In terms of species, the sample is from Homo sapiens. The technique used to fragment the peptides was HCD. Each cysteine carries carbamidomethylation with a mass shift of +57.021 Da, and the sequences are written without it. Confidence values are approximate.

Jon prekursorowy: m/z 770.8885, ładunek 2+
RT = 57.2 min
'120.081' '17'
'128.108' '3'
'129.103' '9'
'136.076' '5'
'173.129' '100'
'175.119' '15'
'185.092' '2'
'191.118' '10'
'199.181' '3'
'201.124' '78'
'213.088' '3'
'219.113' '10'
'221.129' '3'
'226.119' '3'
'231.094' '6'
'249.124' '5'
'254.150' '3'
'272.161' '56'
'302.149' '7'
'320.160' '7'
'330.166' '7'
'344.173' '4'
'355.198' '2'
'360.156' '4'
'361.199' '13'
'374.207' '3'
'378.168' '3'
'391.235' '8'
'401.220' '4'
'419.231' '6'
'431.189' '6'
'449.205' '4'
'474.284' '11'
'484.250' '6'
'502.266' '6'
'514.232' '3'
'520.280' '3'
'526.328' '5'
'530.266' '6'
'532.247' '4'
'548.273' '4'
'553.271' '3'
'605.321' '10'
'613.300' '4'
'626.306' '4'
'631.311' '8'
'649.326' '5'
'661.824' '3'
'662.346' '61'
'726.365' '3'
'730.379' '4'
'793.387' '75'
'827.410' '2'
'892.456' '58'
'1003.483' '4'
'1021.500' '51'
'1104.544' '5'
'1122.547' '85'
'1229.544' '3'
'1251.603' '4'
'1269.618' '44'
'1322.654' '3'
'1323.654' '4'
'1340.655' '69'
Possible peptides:
#1 TVAFTEVMGMLWR (prob. 0.99)
Mods: none
Theoretical neutral mass: 1539.7578 Da
Protein match: Epsin-3 (EPN3, Q9H201)
Residues: 50-62
Fragment ions: 175.119 -> y1; 361.199 -> y2; 474.284 -> y3; 605.321 -> y4; 662.346 -> y5; 793.387 -> y6; 892.456 -> y7; 1021.500 -> y8; 1122.547 -> y9; 1269.618 -> y10; 1340.655 -> y11; 201.124 -> b2; 272.161 -> b3; 419.231 -> b4; 520.280 -> b5; 649.326 -> b6; 344.173 -> y2-NH3; 1003.483 -> y8-H2O; 1104.544 -> y9-H2O; 1251.603 -> y10-H2O; 626.306 -> y10-H2O^2; 1322.654 -> y11-H2O; 661.824 -> y11-H2O^2; 254.150 -> b3-H2O; 401.220 -> b4-H2O; 502.266 -> b5-H2O; 631.311 -> b6-H2O; 730.379 -> b7-H2O; 173.129 -> a2; 391.235 -> a4; 191.118 -> internal-AF-CO; 219.113 -> internal-AF; 221.129 -> internal-FT-CO; 249.124 -> internal-FT; 302.149 -> internal-AFT-H2O; 320.160 -> internal-AFT; 330.166 -> internal-TEV; 360.156 -> internal-FTE-H2O; 378.168 -> internal-FTE; 449.205 -> internal-AFTE; 120.081 -> Imm-F; 1323.654 -> y11-H2O iso1